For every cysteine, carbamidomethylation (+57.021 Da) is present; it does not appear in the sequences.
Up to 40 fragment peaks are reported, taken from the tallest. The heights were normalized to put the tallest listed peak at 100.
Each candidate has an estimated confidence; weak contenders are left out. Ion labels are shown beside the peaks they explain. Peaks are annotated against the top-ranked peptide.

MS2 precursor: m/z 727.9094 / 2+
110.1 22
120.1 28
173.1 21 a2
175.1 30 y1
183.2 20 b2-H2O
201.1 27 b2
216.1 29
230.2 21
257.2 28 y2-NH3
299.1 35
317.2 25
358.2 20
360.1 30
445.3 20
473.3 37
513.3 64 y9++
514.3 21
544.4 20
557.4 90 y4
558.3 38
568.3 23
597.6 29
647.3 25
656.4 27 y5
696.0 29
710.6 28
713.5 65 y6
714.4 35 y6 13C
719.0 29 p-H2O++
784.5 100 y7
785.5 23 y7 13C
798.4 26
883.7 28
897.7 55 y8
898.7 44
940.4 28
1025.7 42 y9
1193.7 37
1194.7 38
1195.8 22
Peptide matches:
- SLTQQLAGVPWVR (99%)
Modified residues: none
Molecular formula: C66H107N19O18
Monoisotopic mass: 1453.8041 Da
Precursor mass error: +0.1 ppm
Share of listed intensity explained: 48%
Cleavages seen: 8 of 12
Protein match: Uncharacterized protein (TGME49_213010, S8GRI2)
Species: Toxoplasma gondii
Observed mass: 1453.804 Da
Order taken from the database: S1-L2, T3-Q4, P10-V12

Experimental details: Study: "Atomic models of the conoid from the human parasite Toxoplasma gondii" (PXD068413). The sample was prepared from Toxoplasma gondii. Cleavage enzyme: trypsin. The data come from Orbitrap Eclipse. Low-resolution MS/MS; allow 0.5 m/z on fragment masses.